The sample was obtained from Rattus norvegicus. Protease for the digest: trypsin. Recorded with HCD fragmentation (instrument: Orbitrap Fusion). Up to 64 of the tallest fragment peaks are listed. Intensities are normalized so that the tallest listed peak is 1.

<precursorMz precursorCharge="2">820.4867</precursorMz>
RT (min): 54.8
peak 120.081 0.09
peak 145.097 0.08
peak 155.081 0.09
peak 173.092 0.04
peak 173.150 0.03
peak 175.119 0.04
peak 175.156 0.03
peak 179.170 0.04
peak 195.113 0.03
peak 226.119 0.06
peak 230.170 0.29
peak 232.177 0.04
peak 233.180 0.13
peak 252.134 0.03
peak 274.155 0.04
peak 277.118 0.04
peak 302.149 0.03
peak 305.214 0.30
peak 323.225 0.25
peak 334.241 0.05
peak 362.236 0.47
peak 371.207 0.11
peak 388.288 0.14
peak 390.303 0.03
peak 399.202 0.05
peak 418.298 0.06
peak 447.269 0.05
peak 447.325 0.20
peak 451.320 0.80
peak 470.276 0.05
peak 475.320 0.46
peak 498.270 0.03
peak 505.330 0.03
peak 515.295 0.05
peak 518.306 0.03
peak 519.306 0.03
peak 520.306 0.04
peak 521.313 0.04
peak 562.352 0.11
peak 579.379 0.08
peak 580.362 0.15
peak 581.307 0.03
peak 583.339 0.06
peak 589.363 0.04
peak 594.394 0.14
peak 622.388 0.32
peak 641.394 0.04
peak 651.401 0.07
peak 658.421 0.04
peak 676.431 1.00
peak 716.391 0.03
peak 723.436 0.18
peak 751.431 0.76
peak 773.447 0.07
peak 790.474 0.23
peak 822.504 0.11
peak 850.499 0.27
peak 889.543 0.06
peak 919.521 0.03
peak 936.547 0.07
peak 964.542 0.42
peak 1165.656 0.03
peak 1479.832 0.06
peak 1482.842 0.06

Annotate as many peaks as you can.
451.32 (y(1) +K(tmtpro)); 579.38 (y(2) +Q); 676.43 (y(3) +P); 790.47 (y(4) +N); 889.54 (y(5) +V); 1165.66 (y(7) +FE); 362.24 (b(1) +(tmtpro)-G); 475.32 (b(2) +L); 622.39 (b(3) +F); 751.43 (b(4) +E); 850.50 (b(5) +V); 964.54 (b(6) +N); 562.35 (y(2)-NH3); 658.42 (y(3)-H2O); 773.45 (y(4)-NH3); 334.24 (a(1)); 447.33 (a(2)); 594.39 (a(3)); 723.44 (a(4)); 822.50 (a(5)); 936.55 (a(6)); 226.12 (int PQ); 277.12 (int FE); 120.08 (immonium F); 305.21 (cleaved tag)

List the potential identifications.
#1 (tmtpro)-GLFEVNPQK(tmtpro) (near certain, 99%)

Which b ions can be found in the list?
b1, b2, b3, b4, b5 and b6.

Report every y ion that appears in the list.
y1, y2, y3, y4, y5 and y7.

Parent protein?
Adipocyte plasma membrane-associated protein (Apmap, Q7TP48), residues 131 to 139.

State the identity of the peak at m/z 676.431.
For m/z 676.431, the assignment is y(3): the last 3 residues (PQK), charge 1+.